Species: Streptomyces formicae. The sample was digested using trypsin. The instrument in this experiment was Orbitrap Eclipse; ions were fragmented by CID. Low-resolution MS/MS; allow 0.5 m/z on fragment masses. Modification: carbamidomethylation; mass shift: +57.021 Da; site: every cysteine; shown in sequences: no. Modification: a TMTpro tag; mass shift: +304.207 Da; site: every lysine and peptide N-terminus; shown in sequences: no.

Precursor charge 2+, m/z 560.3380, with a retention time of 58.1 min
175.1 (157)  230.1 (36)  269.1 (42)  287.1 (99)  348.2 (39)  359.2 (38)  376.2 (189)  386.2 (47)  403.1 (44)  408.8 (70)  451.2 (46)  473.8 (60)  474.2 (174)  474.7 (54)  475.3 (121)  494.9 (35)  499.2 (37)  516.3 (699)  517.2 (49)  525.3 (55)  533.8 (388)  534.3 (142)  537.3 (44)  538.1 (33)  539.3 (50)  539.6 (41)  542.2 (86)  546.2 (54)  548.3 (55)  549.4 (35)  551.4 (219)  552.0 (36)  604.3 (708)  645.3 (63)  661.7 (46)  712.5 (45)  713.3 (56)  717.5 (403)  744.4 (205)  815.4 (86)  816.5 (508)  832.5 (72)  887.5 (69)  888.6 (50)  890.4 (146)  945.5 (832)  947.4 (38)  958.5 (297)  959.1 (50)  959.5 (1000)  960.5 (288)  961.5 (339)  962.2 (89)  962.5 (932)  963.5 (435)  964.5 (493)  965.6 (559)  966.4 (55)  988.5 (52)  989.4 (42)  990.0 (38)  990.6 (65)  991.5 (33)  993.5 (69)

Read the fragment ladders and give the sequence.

The precursor sits at m/z 560.3380 with charge 2+, so the neutral mass is 1118.661 Da.

y series, C-terminal residue first, counted from water plus a proton (19.018):
y1 175.1: +156.1 = R
y3 403.1: +228.0 = a gap, perhaps D + L/I, or E + V, or M + P, or N + N
y4 516.3: +113.2 = L/I
y5 645.3: +129.0 = E
y6 744.4: +99.1 = V
Going from the last y ion to the whole peptide (MH+): 375.3 = A with the terminal +304.21

b ladder from the N-terminus, baseline proton = 1.007:
b1 376.2: +375.2 = A with the terminal +304.21
b2 475.3: +99.1 = V
b3 604.3: +129.0 = E
b4 717.5: +113.2 = L/I
b5 816.5: +99.0 = V
b6 945.5: +129.0 = E
MH+ - H2O - last b ion: 156.2 = R

We match the spectrum to AVELVER, calculated mass 1118.662 Da. Telling L from I takes more than these masses.

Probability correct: 99%
Peak assignments: 175.1 = y1; 287.1 = y2-NH3; 348.2 = a1; 376.2 = b1; 386.2 = y3-NH3; 403.1 = y3; 475.3 = b2; 516.3 = y4; 517.2 = y4 isotope; 551.4 = precursor-H2O++; 604.3 = b3; 645.3 = y5; 717.5 = b4; 744.4 = y6; 816.5 = b5; 945.5 = b6